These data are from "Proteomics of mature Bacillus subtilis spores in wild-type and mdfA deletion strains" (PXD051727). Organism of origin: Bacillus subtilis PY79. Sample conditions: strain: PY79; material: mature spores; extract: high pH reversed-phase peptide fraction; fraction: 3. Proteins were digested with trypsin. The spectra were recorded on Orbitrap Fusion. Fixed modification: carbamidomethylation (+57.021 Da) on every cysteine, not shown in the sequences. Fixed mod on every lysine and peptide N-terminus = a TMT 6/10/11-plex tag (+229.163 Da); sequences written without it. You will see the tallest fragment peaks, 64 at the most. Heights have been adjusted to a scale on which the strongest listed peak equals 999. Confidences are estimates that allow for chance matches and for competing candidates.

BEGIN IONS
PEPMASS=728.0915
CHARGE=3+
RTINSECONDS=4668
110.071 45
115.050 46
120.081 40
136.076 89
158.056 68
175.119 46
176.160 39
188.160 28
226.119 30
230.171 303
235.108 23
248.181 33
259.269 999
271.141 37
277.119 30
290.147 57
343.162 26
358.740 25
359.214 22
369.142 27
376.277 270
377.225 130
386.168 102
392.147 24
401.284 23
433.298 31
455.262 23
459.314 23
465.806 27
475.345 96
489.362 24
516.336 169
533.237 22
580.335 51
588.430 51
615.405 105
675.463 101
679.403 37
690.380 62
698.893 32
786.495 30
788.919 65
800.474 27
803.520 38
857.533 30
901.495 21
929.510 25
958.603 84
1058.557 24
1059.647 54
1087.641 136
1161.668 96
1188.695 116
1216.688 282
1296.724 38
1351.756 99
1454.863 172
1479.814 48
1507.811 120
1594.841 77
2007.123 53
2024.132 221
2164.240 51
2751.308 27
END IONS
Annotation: 136.076 = Y immonium | 230.171 = whole tag | 358.740 = b(2)²⁺ | 359.214 = b(1) | 376.277 = y(1) | 475.345 = y(2) | 588.430 = y(3) | 675.463 = y(4) | 690.380 = b(7)²⁺ | 786.495 = y(5)-NH3 | 788.919 = b(9)-H2O²⁺ | 803.520 = y(5) | 958.603 = b(4) | 1059.647 = a(5) | 1087.641 = b(5) | 1188.695 = a(6) | 1216.688 = b(6) | 1479.814 = a(8) | 1507.811 = b(8) | 1594.841 = b(9)
Top candidate: EKIEEEYQSLVK
ID confidence: 99%
Modified residues: only the fixed ones
Formula: C90[13C]12H167N18[15N]3O30
Theoretical neutral mass: 2181.2501 Da
Mass error: +1.2 ppm
Matched intensity: 39%
Backbone bonds with an ion: 10 of 11
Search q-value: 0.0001
Order not shown by the fragments: I3-E4